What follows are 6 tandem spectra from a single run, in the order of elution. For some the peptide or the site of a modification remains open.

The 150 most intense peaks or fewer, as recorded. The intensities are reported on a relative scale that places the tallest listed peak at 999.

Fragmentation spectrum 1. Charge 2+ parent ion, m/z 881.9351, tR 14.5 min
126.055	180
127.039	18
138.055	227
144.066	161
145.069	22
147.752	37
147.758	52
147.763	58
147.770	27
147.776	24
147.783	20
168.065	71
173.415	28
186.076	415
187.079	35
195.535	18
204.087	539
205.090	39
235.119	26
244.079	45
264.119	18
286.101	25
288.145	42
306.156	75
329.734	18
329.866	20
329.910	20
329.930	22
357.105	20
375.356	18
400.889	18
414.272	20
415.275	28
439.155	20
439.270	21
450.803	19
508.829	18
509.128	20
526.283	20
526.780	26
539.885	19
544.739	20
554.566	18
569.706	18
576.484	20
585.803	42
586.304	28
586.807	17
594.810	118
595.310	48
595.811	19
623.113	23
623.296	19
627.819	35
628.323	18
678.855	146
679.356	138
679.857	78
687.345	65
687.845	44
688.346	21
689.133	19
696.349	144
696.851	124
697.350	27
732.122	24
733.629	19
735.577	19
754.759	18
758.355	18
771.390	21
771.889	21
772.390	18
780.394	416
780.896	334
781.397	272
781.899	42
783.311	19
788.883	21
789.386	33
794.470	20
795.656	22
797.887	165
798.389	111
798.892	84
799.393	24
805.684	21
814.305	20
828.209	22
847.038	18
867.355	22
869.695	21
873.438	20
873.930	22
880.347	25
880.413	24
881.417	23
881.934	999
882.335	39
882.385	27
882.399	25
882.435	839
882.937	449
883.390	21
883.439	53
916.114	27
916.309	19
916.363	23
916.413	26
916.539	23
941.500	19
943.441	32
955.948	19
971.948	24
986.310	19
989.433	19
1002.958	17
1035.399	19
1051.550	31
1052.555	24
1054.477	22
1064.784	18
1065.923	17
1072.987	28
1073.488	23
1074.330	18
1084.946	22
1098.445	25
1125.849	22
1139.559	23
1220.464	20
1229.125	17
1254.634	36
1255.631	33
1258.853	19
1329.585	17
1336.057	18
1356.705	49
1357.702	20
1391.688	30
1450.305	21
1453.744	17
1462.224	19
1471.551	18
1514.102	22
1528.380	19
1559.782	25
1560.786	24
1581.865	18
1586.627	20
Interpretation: none found

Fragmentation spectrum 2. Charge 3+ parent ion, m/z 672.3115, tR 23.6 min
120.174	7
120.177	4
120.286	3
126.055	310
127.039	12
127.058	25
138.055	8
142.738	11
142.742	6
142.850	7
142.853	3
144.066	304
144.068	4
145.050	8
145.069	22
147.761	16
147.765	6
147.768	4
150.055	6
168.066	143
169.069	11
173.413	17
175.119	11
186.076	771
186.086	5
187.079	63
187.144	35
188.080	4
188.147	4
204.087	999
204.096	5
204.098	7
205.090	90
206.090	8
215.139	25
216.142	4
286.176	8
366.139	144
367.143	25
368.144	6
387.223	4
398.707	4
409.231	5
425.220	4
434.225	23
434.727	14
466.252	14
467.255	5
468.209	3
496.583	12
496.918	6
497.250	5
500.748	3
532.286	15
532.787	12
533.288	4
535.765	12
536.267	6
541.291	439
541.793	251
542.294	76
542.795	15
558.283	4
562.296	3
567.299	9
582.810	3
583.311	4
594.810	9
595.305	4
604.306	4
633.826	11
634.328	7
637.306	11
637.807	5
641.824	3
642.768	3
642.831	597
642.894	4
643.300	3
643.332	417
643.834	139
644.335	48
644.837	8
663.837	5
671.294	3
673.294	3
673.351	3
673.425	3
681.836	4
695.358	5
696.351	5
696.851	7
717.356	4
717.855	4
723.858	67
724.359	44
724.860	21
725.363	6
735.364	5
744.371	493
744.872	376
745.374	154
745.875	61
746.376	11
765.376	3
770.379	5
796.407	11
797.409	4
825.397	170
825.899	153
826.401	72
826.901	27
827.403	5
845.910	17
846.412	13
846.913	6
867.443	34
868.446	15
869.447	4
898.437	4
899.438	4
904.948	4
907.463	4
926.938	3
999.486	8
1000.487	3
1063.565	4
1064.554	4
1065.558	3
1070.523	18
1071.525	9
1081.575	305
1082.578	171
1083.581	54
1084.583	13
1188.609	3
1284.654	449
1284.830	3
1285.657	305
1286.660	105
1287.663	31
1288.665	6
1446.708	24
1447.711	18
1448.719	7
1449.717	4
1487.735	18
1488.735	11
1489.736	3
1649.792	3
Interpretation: TIATQTGPHR + O-linked sugar of composition HexNAc3Hex2 (+933.344 Da) (site open) (confidence 90%)
Assignments: 144.066 [ox HexNAc fragment], 145.069 [ox HexNAc fragment M+1], 168.066 [ox HexNAc-2H2O], 169.069 [ox HexNAc-2H2O M+1], 175.119 [y1], 186.076 [ox HexNAc-H2O], 187.079 [ox HexNAc-H2O M+1], 187.144 [a2], 188.080 [ox HexNAc-H2O M+2], 188.147 [a2 M+1], 204.087 [ox HexNAc], 205.090 [ox HexNAc M+1], 215.139 [b2], 216.142 [b2 M+1], 286.176 [internal IAT], 366.139 [ox HexHexNAc], 367.143 [ox HexHexNAc M+1], 368.144 [ox HexHexNAc M+2], 434.225 [y8 2+], 434.727 [y8 2+ M+1], 466.252 [y4], 467.255 [y4 M+1], 541.291 [Y0 2+], 541.793 [Y0 2+ M+1], 542.294 [Y0 2+ M+2], 542.795 [Y0 2+ M+3], 642.831 [Y1 2+], 643.332 [Y1 2+ M+1], 643.834 [Y1 2+ M+2], 644.335 [Y1 2+ M+3], 796.407 [y7], 797.409 [y7 M+1], 867.443 [y8], 868.446 [y8 M+1], 869.447 [y8 M+2], 1081.575 [Y0], 1082.578 [Y0 M+1], 1083.581 [Y0 M+2], 1084.583 [Y0 M+3], 1284.654 [Y1], 1285.657 [Y1 M+1], 1286.660 [Y1 M+2], 1287.663 [Y1 M+3]

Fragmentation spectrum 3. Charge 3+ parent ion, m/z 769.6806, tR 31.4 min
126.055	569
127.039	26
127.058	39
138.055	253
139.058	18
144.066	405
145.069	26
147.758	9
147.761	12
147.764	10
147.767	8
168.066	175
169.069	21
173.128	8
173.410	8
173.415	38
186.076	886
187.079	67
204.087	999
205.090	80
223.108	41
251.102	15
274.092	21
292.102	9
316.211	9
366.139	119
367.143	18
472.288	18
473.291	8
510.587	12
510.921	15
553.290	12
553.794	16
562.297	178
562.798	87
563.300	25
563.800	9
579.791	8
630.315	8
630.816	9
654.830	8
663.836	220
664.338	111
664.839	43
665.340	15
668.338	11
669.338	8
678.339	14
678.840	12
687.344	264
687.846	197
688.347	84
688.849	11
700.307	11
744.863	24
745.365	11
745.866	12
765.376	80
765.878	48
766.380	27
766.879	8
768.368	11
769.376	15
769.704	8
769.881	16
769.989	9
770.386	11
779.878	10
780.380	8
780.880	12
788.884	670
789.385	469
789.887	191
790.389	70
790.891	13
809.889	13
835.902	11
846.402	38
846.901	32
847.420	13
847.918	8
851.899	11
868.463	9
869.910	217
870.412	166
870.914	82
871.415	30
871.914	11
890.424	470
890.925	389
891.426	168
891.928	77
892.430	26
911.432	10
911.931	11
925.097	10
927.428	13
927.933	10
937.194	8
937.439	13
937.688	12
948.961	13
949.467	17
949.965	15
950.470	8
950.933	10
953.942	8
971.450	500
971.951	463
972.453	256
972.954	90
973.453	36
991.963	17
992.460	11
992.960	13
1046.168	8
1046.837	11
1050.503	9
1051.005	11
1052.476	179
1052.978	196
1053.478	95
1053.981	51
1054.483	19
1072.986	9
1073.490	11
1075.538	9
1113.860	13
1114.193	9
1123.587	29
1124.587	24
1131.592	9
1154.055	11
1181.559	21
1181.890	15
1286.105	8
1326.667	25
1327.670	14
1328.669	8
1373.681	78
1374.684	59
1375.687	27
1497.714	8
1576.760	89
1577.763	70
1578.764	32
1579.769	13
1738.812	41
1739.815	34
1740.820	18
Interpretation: no peptide assigned

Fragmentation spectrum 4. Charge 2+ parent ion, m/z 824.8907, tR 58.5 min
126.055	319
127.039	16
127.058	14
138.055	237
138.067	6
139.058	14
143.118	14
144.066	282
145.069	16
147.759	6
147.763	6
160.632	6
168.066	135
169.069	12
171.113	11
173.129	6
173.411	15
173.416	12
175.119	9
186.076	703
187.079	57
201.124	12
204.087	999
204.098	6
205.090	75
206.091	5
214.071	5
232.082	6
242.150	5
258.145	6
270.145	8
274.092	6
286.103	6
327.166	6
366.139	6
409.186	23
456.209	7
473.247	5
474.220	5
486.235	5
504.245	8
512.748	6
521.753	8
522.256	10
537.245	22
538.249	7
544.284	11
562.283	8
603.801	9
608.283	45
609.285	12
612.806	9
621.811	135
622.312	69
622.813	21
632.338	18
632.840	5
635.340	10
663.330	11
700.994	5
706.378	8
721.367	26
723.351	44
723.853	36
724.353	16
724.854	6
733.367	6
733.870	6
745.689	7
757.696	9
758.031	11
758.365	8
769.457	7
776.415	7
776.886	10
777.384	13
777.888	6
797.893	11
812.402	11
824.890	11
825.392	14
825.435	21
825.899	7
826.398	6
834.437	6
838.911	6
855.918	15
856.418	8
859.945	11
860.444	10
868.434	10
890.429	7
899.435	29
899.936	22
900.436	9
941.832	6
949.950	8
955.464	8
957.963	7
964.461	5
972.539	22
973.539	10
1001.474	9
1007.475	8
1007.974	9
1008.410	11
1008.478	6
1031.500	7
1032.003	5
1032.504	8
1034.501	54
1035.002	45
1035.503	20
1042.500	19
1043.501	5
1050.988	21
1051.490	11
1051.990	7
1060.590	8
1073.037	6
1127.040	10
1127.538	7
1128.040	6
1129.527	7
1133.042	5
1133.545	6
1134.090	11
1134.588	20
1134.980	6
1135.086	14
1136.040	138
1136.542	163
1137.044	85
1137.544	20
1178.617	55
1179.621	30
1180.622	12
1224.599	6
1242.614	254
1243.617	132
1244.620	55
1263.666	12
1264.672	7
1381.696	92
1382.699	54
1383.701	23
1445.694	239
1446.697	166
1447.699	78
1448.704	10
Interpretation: ISSSFLAQSM(+15.99)R with O-linked sugar of composition HexNAc2 (+406.159 Da) (unlocalised) (confidence 90%)
Assignments: 138.055 [ox HexNAc fragment], 139.058 [ox HexNAc fragment M+1], 144.066 [ox HexNAc fragment], 145.069 [ox HexNAc fragment M+1], 168.066 [ox HexNAc-2H2O], 169.069 [ox HexNAc-2H2O M+1], 186.076 [ox HexNAc-H2O], 187.079 [ox HexNAc-H2O M+1], 201.124 [b2], 204.087 [ox HexNAc], 205.090 [ox HexNAc M+1], 206.091 [ox HexNAc M+2], 409.186 [y3], 473.247 [y4-CH4SO], 522.256 [b5], 537.245 [y4], 538.249 [y4 M+1], 544.284 [y5-CH4SO], 608.283 [y5], 609.285 [y5 M+1], 621.811 [Y0 2+], 622.312 [Y0 2+ M+1], 622.813 [Y0 2+ M+2], 721.367 [y6], 723.351 [Y1 2+], 723.853 [Y1 2+ M+1], 724.353 [Y1 2+ M+2], 724.854 [Y1 2+ M+3], 824.890 [parent 2+], 825.392 [parent 2+ M+1], 825.899 [parent 2+ M+2], 826.398 [parent 2+ M+3], 868.434 [y7], 1042.500 [y9], 1043.501 [y9 M+1], 1242.614 [Y0], 1243.617 [Y0 M+1], 1244.620 [Y0 M+2], 1445.694 [Y1], 1446.697 [Y1 M+1], 1447.699 [Y1 M+2], 1448.704 [Y1 M+3]

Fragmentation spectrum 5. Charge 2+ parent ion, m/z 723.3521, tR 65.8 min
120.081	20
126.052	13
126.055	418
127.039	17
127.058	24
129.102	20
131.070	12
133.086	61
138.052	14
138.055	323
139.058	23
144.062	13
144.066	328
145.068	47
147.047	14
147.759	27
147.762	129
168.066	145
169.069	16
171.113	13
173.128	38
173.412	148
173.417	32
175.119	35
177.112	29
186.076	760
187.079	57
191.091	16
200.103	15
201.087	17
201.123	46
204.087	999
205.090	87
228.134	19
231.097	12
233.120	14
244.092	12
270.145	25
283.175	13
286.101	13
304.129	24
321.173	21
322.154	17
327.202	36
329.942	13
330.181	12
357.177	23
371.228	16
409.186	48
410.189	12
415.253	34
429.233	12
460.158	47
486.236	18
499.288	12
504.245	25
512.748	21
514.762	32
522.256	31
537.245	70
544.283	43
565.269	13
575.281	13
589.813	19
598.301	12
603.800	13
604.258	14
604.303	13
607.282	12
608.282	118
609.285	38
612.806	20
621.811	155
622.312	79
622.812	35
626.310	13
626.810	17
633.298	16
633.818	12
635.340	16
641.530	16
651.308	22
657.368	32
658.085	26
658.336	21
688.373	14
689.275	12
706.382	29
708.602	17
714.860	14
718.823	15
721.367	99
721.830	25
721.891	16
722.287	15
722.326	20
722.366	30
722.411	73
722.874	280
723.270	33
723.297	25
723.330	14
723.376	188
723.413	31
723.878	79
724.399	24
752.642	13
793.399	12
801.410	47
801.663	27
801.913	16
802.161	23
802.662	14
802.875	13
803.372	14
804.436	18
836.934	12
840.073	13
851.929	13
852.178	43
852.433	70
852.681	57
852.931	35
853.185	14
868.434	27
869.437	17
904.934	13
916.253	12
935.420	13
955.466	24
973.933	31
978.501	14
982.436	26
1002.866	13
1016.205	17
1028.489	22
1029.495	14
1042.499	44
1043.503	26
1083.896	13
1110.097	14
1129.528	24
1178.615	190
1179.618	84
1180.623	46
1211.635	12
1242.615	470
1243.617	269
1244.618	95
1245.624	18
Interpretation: ISSSFLAQSM(+15.99)R, carrying O-linked sugar of composition HexNAc1 (+203.079 Da) at an undetermined site (confidence 90%)
Assignments: 120.081 [imm. F], 138.055 [ox HexNAc fragment], 139.058 [ox HexNAc fragment M+1], 144.066 [ox HexNAc fragment], 145.068 [ox HexNAc fragment M+1], 168.066 [ox HexNAc-2H2O], 169.069 [ox HexNAc-2H2O M+1], 173.128 [a2], 175.119 [y1], 186.076 [ox HexNAc-H2O], 187.079 [ox HexNAc-H2O M+1], 200.103 [internal AQ], 201.123 [b2], 204.087 [ox HexNAc], 205.090 [ox HexNAc M+1], 270.145 [b3-H2O], 322.154 [y2], 357.177 [b4-H2O], 409.186 [y3], 410.189 [y3 M+1], 504.245 [b5-H2O], 512.748 [y9-H2O 2+], 522.256 [b5], 537.245 [y4], 544.283 [y5-CH4SO], 565.269 [y10 2+], 608.282 [y5], 609.285 [y5 M+1], 621.811 [Y0 2+], 622.312 [Y0 2+ M+1], 622.812 [Y0 2+ M+2], 635.340 [b6], 657.368 [y6-CH4SO], 688.373 [b7-H2O], 706.382 [b7], 721.367 [y6], 804.436 [y7-CH4SO], 868.434 [y7], 869.437 [y7 M+1], 955.466 [y8], 978.501 [y9-CH4SO], 1042.499 [y9], 1043.503 [y9 M+1], 1129.528 [y10], 1242.615 [Y0], 1243.617 [Y0 M+1], 1244.618 [Y0 M+2], 1245.624 [Y0 M+3]

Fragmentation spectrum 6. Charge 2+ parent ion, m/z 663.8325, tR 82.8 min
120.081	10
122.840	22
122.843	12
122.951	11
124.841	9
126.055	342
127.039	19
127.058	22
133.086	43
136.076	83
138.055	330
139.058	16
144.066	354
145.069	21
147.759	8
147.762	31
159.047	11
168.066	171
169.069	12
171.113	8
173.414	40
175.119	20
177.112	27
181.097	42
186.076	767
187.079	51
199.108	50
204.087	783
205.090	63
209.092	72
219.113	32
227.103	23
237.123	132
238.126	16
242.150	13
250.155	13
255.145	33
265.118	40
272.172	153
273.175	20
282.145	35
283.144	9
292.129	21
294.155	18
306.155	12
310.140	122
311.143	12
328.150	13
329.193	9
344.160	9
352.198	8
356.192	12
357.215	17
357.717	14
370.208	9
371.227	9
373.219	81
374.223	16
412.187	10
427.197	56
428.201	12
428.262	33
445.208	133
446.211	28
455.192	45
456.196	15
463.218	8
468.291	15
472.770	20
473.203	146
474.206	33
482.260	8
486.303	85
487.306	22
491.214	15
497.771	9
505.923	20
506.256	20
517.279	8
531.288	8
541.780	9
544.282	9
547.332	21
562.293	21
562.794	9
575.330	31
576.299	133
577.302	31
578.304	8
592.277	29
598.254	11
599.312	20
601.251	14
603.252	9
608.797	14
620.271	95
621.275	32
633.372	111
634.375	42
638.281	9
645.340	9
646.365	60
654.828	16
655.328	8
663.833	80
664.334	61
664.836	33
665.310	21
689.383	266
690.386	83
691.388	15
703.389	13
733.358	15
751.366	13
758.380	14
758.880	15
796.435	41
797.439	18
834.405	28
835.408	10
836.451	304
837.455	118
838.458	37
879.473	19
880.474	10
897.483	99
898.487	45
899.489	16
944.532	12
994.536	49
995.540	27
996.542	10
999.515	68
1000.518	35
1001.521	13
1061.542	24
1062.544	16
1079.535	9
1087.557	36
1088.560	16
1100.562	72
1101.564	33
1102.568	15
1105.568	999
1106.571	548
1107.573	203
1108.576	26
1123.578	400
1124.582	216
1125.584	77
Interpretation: EPTYFLTPR with O-linked sugar of composition HexNAc1 (+203.079 Da); the site is not settled (confidence 90%)
Assignments: 120.081 [imm. F], 136.076 [imm. Y], 138.055 [ox HexNAc fragment], 139.058 [ox HexNAc fragment M+1], 144.066 [ox HexNAc fragment], 145.069 [ox HexNAc fragment M+1], 168.066 [ox HexNAc-2H2O], 169.069 [ox HexNAc-2H2O M+1], 175.119 [y1], 186.076 [ox HexNAc-H2O], 187.079 [ox HexNAc-H2O M+1], 199.108 [a2], 204.087 [ox HexNAc], 205.090 [ox HexNAc M+1], 209.092 [b2-H2O], 227.103 [b2], 237.123 [internal TY-CO], 238.126 [internal TY-CO M+1], 255.145 [y2-NH3], 265.118 [internal TY], 272.172 [y2], 273.175 [y2 M+1], 310.140 [b3-H2O], 311.143 [b3-H2O M+1], 328.150 [b3], 356.192 [y3-NH3], 373.219 [y3], 374.223 [y3 M+1], 412.187 [internal TYF], 463.218 [a4], 468.291 [y4-H2O], 473.203 [b4-H2O], 474.206 [b4-H2O M+1], 486.303 [y4], 487.306 [y4 M+1], 491.214 [b4], 562.293 [Y0 2+], 562.794 [Y0 2+ M+1], 620.271 [b5-H2O], 621.275 [b5-H2O M+1], 633.372 [y5], 634.375 [y5 M+1], 663.833 [parent 2+], 664.334 [parent 2+ M+1], 664.836 [parent 2+ M+2], 733.358 [b6-H2O], 751.366 [b6], 796.435 [y6], 797.439 [y6 M+1], 834.405 [b7-H2O], 835.408 [b7-H2O M+1], 879.473 [y7-H2O], 880.474 [y7-H2O M+1], 897.483 [y7], 898.487 [y7 M+1], 899.489 [y7 M+2], 994.536 [y8], 995.540 [y8 M+1], 996.542 [y8 M+2], 1123.578 [Y0], 1124.582 [Y0 M+1], 1125.584 [Y0 M+2]

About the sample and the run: The sample comes from Homo sapiens. Digest: trypsin. Precursors were fragmented using HCD; instrument: Orbitrap Fusion.